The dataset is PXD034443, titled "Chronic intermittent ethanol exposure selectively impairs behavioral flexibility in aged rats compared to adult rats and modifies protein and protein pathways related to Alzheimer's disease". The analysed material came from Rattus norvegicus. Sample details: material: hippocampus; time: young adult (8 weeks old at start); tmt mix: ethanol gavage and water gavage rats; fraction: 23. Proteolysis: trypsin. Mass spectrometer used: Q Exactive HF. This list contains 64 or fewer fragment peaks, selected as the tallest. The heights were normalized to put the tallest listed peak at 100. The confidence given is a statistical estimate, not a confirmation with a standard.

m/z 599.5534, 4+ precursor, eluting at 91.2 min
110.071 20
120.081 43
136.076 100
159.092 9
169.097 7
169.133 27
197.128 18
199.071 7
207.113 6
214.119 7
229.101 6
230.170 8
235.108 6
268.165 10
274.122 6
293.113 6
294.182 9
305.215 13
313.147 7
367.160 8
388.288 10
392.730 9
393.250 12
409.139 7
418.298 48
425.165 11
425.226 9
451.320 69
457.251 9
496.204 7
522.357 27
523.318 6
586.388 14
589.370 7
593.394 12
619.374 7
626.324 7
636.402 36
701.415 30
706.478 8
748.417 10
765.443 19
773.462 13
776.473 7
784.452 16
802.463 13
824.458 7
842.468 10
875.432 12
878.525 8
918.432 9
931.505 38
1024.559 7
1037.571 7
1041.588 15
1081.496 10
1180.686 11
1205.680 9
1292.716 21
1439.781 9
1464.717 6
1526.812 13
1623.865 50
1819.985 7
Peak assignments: 451.320 = y1+, 522.357 = y2+, 636.402 = y3+, 765.443 = y4+, 878.525 = y5+, 1041.588 = y6+, 214.119 = b2+, 626.324 = b7+, 918.432 = b9+, 1081.496 = b10+, 619.374 = y3-NH3+, 748.417 = y4-NH3+, 1024.559 = y6-NH3+, 274.122 = int MAA, 136.076 = Imm-Y, 305.215 = tag ion
Candidate: VNAQAAAYEYMAAYIENAK(tmtpro), probability 0.99
PTMs: a TMTpro tag on K19 | Molecular formula: C101[13C]7H164N24[15N]2O33S | Precursor mass error: -0.2 ppm | Share of listed intensity explained: 35% | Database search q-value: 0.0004 | Protein match: COP9 signalosome complex subunit 5 (Cops5, F7EUU4) | Species: Rattus norvegicus